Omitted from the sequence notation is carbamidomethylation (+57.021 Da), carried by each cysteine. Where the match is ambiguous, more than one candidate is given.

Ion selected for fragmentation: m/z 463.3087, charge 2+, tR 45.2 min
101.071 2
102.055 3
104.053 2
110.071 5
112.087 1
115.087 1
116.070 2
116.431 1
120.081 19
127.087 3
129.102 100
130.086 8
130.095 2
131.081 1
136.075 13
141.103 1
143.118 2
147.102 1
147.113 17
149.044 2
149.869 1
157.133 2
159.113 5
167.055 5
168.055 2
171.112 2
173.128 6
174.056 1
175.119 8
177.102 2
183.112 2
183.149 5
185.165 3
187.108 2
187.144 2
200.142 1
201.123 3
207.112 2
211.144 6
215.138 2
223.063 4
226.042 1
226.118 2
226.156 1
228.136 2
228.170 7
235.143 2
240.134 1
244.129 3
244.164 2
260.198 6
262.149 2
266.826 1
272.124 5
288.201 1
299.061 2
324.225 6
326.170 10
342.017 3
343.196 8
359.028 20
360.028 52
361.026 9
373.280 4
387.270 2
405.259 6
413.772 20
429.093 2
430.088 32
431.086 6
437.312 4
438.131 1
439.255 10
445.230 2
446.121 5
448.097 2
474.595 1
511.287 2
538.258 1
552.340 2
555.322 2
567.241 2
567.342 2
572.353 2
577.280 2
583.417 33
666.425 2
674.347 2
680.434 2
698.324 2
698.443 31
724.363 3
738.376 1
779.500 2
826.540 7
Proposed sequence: VKDPLLIK
Est. probability: 0.50
Also possible: VKDPLILK, probability 0.50
Interpreted peaks (best match): {"y1-H2O+": 129.102, "y5+": 583.417, "y6+": 698.443, "y7++": 413.772, "y1+": 147.113, "internal DPLL": 439.255, "b3-NH3+": 326.170, "y1-NH3+": 130.086, "b3+": 343.196, "y7+": 826.540, "b2+": 228.170, "y2+": 260.198, "internal PLL": 324.225, "y7-NH3++": 405.259, "b2-NH3+": 211.144, "y3+": 373.280, "internal PLLI": 437.312, "b7+": 779.500, "y6-H2O+": 680.434}

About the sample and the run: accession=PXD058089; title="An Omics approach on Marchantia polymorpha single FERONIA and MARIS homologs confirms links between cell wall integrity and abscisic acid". Taxon: Marchantia polymorpha. The sample: run type: fraction series; material: thallus with rhizoids; pooled conditions: Tak-1, Tak-2, Mpfer-1, Mpmri-1; extract: strong cation exchange fractionation; fraction: SCX fraction 8. The digesting enzyme was trypsin. Acquisition: HCD on Q Exactive Plus.